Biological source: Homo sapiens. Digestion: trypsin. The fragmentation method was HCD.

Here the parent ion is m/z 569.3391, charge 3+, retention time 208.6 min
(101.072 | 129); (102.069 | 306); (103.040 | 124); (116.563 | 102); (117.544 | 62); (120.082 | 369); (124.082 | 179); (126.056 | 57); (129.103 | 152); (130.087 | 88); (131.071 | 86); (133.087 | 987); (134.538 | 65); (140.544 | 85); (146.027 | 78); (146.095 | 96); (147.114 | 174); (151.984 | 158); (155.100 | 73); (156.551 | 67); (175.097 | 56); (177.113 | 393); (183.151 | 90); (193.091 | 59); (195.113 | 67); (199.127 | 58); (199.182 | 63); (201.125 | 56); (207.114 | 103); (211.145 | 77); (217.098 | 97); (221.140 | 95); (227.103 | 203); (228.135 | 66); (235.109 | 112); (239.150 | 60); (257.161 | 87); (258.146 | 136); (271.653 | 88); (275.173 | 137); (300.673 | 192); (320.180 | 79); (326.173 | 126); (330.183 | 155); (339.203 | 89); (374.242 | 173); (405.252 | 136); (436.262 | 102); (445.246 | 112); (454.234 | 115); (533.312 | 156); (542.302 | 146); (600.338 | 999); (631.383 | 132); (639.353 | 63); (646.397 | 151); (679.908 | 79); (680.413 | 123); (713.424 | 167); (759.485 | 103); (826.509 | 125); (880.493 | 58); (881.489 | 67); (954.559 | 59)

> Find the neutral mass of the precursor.
M = (m/z − 1.00728) × 3 = 1704.995 Da.

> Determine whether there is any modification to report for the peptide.
Modifications to report: none.

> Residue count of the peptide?
15 amino acid residues.

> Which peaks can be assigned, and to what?
600.34 (y5); 120.08 (F immonium); 300.67 (y5++); 147.11 (y1); 374.24 (y3); 713.42 (y6); 533.31 (int. PPPLQ); 330.18 (b3-H2O); 129.10 (y1-H2O); 646.40 (int. PPPLQL); 542.30 (b5); 275.17 (y2); 258.15 (y2-NH3); 405.25 (int. LPPP); 631.38 (y11++); 101.07 (Q immonium); 326.17 (int. PEV); 826.51 (y7); 680.41 (y12++ 13C); 454.23 (int. PEVQ); 235.11 (b2); 445.25 (b4); 207.11 (a2); 217.10 (b2-H2O); 339.20 (int. PLQ); 130.09 (y1-NH3); 257.16 (y2-H2O); 679.91 (y12++); 639.35 (b6); 954.56 (y8); 880.49 (b8)

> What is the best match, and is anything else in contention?
FSLPPPLQLIPEVQK - 0.99

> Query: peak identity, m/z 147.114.
The ion at m/z 147.114 is y1, corresponding to the last residue (K), charge 1+.

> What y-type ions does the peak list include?
y1, y2, y3, y5, y6, y7, y8, y11 and y12.